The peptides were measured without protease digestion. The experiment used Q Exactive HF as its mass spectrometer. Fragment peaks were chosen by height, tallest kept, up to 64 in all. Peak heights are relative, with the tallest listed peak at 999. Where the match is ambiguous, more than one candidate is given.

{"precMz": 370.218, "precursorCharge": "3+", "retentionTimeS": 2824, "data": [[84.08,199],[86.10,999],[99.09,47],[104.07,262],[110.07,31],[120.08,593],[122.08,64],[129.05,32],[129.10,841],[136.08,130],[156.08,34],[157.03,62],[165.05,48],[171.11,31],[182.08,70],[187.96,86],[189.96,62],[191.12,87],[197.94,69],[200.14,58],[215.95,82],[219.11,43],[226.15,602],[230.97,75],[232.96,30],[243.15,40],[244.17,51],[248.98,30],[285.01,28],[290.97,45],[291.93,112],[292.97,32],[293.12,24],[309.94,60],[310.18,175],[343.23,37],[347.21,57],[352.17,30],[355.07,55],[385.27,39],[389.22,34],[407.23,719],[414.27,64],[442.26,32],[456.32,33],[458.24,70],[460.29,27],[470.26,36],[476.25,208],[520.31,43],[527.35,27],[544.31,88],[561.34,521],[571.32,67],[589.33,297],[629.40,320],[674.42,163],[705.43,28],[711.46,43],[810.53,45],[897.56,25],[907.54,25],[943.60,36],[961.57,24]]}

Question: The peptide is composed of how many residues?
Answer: Number of residues: 9.

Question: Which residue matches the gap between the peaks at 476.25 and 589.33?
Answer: The two peaks differ by 113.08; this matches leucine or isoleucine (L/I), residue mass 113.08.

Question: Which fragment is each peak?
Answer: y1 +Y = 182.08 | y2 +K = 310.18 | y3 +P = 407.23 | y4 +L = 520.31 | y8 = 961.57 | b2 +FA = 219.11 | b3 +K = 347.21 | b4 +E = 476.25 | b5 +I = 589.33 | y3-H2O = 389.22 | b4-H2O = 458.24 | b5-H2O = 571.32 | a2 = 191.12 | a5 = 561.34 | internal-AK = 200.14 | internal-PK = 226.15 | internal-AKEI = 442.26 | imm. K-NH3 = 84.08 | imm. L/I = 86.10 | imm. F = 120.08 | imm. Y = 136.08

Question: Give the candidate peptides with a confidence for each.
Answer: FAKEILPKY (confidence 0.99)

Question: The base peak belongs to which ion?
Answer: The signal at m/z 86.10 corresponds to imm. L/I, namely the immonium ion of leucine or isoleucine.

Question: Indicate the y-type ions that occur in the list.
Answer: y1, y2, y3, y4 and y8.

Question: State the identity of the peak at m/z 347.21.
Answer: m/z 347.21: b3, the first 3 residues (FAK), charge 1+.